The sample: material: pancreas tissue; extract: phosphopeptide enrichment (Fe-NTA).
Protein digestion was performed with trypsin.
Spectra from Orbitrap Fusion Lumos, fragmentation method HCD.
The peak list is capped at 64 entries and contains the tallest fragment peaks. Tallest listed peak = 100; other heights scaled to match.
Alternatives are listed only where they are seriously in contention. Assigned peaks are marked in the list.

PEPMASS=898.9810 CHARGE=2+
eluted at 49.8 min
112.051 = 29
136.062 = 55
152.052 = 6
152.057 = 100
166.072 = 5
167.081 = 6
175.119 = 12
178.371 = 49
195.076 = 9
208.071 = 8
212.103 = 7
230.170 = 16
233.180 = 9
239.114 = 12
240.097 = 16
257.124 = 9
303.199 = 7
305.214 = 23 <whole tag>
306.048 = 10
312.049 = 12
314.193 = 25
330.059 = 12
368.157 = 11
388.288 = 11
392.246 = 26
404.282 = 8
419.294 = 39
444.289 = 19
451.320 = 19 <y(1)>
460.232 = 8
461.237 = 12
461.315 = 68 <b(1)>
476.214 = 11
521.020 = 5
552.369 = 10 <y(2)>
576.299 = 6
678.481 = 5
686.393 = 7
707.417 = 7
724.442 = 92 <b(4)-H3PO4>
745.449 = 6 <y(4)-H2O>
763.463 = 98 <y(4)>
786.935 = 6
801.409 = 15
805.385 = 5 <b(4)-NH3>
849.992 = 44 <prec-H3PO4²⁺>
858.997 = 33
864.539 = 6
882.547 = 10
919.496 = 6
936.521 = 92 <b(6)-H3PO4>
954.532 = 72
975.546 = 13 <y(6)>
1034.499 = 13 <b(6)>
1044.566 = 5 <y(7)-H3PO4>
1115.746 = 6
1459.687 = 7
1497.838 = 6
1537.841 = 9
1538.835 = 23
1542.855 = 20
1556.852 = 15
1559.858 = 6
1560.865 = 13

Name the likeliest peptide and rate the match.
[TMTpro]-RPPS[Phospho]PDPNTK[TMTpro], confident, 99%

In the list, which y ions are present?
y1, y2, y4 and y6.

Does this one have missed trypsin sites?
No.

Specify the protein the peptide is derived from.
Spectrin beta chain, non-erythrocytic 1 (Sptbn1, Q62261), residues 2099 to 2108.